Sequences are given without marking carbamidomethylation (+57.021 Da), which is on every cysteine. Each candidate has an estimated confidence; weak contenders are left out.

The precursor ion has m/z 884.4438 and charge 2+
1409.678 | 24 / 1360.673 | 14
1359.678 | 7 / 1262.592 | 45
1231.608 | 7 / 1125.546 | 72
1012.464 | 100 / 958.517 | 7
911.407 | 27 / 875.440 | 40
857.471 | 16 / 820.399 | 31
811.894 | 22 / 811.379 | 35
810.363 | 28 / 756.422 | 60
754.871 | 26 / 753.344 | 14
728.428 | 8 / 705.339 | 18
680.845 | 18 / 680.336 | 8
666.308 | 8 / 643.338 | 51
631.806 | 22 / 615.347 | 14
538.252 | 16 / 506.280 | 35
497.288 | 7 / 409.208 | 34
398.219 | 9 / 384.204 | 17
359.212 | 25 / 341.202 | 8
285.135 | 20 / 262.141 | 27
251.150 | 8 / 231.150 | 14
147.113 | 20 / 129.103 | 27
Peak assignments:
147.113  y1
262.141  y2
409.208  y3
538.252  y4
666.308  y5
753.344  y6
810.363  y7
911.407  y8
1012.464  y9
1125.546  y10
1262.592  y11
631.806  y11++
1409.678  y12
705.339  y12++
754.871  y13++
820.399  y14++
359.212  b3
506.280  b4
643.338  b5
756.422  b6
857.471  b7
958.517  b8
1359.678  b12
680.336  b12++
811.379  b14++
129.103  y1-H2O
811.894  y14-NH3++
341.202  b3-H2O
615.347  a5
728.428  a6
875.440  precursor-H2O++
251.150  int. HI
285.135  int. FH
384.204  int. VFH
398.219  int. FHI
497.288  int. VFHI
Peptide call: KMVFHITTGSQEFDK (99%)
Error: +3.9 ppm; Explained intensity: 95%; Cleavages seen: 14 of 14; Protein: Meiotic recombination protein DMC1/LIM15 homolog (DMC1, Q14565); Position in protein: 96-110; Protein's organism: Homo sapiens; Neutral mass: 1766.873 Da; Order not fixed by the main ion series: none

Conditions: The sample was taken from Homo sapiens. Proteolysis was carried out with trypsin. The experiment used HCD for fragmentation.